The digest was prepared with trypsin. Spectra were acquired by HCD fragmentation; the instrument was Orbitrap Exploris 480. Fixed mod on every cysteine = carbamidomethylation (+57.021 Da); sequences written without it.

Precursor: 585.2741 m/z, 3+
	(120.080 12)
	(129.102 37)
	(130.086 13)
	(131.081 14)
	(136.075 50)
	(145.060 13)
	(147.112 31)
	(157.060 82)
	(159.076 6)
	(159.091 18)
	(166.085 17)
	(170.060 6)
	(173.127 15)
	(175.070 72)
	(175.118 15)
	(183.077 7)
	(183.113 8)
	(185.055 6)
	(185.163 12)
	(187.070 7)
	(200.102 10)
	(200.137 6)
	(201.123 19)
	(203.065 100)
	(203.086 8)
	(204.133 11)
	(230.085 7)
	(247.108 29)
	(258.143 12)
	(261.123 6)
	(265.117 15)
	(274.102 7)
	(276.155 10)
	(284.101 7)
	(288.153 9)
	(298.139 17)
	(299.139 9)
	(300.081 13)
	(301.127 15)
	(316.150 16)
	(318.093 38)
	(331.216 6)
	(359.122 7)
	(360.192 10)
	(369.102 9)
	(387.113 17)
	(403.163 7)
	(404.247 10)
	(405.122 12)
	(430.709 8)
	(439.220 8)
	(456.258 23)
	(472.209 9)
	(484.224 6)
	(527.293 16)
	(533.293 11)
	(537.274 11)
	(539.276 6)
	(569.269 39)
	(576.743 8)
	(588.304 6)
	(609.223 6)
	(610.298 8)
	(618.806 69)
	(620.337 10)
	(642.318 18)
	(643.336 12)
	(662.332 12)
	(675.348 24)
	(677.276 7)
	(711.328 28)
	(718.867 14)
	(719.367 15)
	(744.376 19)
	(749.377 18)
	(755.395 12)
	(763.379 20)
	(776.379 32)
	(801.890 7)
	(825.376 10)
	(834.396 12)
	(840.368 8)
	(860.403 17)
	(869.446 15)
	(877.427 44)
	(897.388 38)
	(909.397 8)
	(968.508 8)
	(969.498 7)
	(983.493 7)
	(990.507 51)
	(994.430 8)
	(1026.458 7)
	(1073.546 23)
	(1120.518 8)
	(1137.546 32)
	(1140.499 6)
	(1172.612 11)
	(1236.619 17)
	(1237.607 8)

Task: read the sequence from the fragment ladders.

From precursor m/z 585.2741 and charge 3+, the neutral mass comes to 1752.800 Da.

Beginning at water plus a proton (19.018), read the y ions from the C-terminus:
y1 147.112: +128.094 = K
y2 276.155: +129.043 = E
y3 404.247: +128.092 = K
y4 533.293: +129.046 = E
y5 662.332: +129.039 = E
y6 763.379: +101.047 = T
y7 877.427: +114.048 = N
y8 990.507: +113.080 = L/I
y9 1137.546: +147.039 = M(+15.99)
y10 1236.619: +99.073 = V
From the last y ion up to MH+: 517.19 = a gap that this step does not resolve

b series (read from the N-terminus; start 1.007, a proton):
b2 203.065: +202.058 = maybe A + M, or D + S; order not shown
b3 318.093: +115.028 = D
b4 405.122: +87.029 = S

Joining the ladders at b 405.122 and y 1236.619: 113.07 = L/I

Partial sequence: <gap 202.058>DSLVM[+15.9949]LNTEEKEK. L is written for L/I.

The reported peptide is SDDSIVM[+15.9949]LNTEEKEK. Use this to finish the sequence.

Gap 202.058 -> SD (202.059)
The whole peptide comes to 1752.809 Da, against 1752.800 measured.

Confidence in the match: 0.99
Fragment ions: {"147.11": "y1 +K", "276.16": "y2 +E", "404.25": "y3 +K", "533.29": "y4 +E", "662.33": "y5 +E", "763.38": "y6 +T", "877.43": "y7 +N", "439.22": "y7(2+)", "990.51": "y8 +L", "1137.55": "y9 +M[+15.9949]", "569.27": "y9(2+)", "1236.62": "y10 +V", "618.81": "y10(2+)", "675.35": "y11(2+) +I", "718.87": "y12(2+) +S", "776.38": "y13(2+) +D", "203.07": "b2 +SD", "318.09": "b3 +D", "405.12": "b4 +S", "129.10": "y1-H2O", "130.09": "y1-NH3", "258.14": "y2-H2O", "860.40": "y7-NH3", "430.71": "y7-NH3(2+)", "1073.55": "y9-CH4SO", "1120.52": "y9-NH3", "537.27": "y9-CH4SO(2+)", "1172.61": "y10-CH4SO", "610.30": "y10-NH3(2+)", "744.38": "y13-CH4SO(2+)", "825.38": "y14-NH3(2+)", "185.06": "b2-H2O", "300.08": "b3-H2O", "387.11": "b4-H2O", "175.07": "a2", "173.13": "int SI-CO", "183.11": "int SI-H2O", "201.12": "int SI", "247.11": "int VM[+15.9949]", "298.14": "int DSI-H2O", "316.15": "int DSI", "360.19": "int IVM[+15.9949]", "719.37": "y12(2+)+i"}